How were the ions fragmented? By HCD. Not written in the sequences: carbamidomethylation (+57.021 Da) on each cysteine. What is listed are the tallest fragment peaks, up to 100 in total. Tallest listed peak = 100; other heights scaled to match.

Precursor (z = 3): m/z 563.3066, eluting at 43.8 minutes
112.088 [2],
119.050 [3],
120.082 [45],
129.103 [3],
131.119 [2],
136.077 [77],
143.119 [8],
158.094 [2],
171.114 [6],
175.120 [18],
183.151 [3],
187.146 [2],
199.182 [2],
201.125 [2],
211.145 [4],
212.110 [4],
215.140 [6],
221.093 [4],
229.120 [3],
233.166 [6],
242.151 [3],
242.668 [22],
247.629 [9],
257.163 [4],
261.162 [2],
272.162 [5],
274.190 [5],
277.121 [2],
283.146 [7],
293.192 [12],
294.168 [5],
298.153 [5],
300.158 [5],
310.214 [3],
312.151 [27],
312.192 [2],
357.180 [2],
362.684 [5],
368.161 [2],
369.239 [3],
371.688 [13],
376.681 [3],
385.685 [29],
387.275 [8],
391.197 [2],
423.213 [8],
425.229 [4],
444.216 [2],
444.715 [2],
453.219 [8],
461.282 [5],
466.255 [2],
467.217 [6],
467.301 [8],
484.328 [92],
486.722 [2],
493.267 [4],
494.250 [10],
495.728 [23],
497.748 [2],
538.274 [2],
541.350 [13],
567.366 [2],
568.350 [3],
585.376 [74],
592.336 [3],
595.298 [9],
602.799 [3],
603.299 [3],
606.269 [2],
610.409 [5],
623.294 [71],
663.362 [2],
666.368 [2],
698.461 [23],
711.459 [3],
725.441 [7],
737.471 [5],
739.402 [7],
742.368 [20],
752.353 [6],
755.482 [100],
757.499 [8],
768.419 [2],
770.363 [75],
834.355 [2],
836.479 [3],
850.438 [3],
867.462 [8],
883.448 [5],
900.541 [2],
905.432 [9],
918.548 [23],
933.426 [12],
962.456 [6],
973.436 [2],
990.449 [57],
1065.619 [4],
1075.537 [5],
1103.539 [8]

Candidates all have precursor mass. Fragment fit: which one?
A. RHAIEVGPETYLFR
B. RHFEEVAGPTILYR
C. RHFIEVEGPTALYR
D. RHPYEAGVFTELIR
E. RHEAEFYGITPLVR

E

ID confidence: almost certain
Explained peaks: imm R-NH3 at 112.088; imm F at 120.082; imm Y at 136.077; int GI-CO at 143.119; y1-NH3 at 158.094; int GI at 171.114; y1 at 175.120; int PL-CO at 183.151; int IT-CO at 187.146; int PL at 211.145; b3(2+) at 212.110; int IT at 215.140; int YG at 221.093; y4(2+) at 242.668; b4(2+) at 247.629; y2-NH3 at 257.163; int GIT at 272.162; y2 at 274.190; int EF at 277.121; y5(2+) at 293.192; b2 at 294.168; int PLV at 310.214; b5(2+) at 312.151; int ITP at 312.192; int FYG at 368.161; y7-H2O(2+) at 369.239; b6-H2O(2+) at 376.681; b6(2+) at 385.685; y3 at 387.275; b3 at 423.213; a4 at 466.255; b7(2+) at 467.217; y4-NH3 at 467.301; y4 at 484.328; b8-H2O(2+) at 486.722; b4 at 494.250; b8(2+) at 495.728; y5-H2O at 567.366; y5-NH3 at 568.350; y5 at 585.376; a5 at 595.298; b10(2+) at 602.799; b10(2+) 13C at 603.299; b5-NH3 at 606.269; b5 at 623.294; y6 at 698.461; y7-H2O at 737.471; a6 at 742.368; b6-H2O at 752.353; y7 at 755.482; b6 at 770.363; y8-H2O at 900.541; a7 at 905.432; y8 at 918.548; b7 at 933.426; a8 at 962.456; b8 at 990.449; y9 at 1065.619; a9 at 1075.537; b9 at 1103.539